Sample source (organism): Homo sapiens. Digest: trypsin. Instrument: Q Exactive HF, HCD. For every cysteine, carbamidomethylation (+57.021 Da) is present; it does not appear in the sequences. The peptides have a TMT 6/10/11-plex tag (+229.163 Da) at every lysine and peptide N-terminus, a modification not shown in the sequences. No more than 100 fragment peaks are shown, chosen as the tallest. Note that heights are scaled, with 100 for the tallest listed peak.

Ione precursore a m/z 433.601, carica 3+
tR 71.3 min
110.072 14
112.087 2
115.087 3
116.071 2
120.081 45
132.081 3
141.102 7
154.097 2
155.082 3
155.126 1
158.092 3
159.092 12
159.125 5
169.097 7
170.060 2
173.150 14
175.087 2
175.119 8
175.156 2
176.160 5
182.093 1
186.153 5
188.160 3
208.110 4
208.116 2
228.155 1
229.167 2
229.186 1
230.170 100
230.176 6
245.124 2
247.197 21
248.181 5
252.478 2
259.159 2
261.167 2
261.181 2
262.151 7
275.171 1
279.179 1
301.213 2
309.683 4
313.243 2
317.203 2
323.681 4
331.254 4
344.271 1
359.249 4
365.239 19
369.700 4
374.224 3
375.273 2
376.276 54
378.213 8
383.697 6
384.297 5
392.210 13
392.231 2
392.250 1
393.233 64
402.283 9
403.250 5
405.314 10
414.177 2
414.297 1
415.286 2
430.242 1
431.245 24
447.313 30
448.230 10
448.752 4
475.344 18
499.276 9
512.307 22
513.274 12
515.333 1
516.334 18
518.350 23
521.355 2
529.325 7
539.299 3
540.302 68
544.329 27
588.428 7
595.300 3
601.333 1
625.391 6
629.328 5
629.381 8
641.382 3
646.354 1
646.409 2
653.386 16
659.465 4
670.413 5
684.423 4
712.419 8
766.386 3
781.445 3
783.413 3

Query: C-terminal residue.
Lysine, written K.

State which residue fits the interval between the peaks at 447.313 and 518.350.
With a residue mass of 71.037, alanine (A) matches the gap of 71.037.

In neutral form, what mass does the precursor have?
Subtract 1.00728 from the m/z and multiply the result by 3: 1297.781 Da.

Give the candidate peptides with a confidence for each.
YFLQAAK
Confidence: 99%
Other possibilities: none close

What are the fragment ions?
[(376.276, "y1 +K"), (447.313, "y2 +A"), (518.350, "y3 +A"), (646.409, "y4 +Q"), (393.233, "b1 +Y"), (540.302, "b2 +F"), (653.386, "b3 +L"), (781.445, "b4 +Q"), (359.249, "y1-NH3"), (629.381, "y4-NH3"), (365.239, "a1"), (512.307, "a2"), (625.391, "a3"), (120.081, "F immonium"), (230.170, "tag ion")]
Probably mixed in: MREHLELFWSR, 4+, precursor 433.98. Ions: y1 175.119, y2 262.151, y3 448.230, y4 595.300, b3 646.354, b4 783.413